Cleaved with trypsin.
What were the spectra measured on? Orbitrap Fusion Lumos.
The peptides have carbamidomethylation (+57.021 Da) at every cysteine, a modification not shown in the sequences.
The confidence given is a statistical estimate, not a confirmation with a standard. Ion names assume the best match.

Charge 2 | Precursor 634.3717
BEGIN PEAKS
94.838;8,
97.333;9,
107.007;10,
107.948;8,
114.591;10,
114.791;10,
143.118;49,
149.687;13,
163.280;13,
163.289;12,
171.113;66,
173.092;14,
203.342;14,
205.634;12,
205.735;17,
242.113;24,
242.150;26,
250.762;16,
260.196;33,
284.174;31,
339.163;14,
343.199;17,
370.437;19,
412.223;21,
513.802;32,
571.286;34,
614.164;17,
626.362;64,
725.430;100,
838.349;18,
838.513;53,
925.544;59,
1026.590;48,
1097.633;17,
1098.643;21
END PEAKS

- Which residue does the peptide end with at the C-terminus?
  Lysine [K].

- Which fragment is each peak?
  a2 143.12, b2 171.11, AT internal 173.09, b3 242.15, y2 284.17, b4 343.20, y3 412.22, y9^2+ 513.80, y5 626.36, y6 725.43, y7 838.51, y8 925.54, y9 1026.59, y10 1097.63, y10 isotope 1098.64

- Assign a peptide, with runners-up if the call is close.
  GLATSIVTLQHK
Conf.: confident, 99%

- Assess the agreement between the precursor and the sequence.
  Computed m/z 634.3721, giving -0.6 ppm error.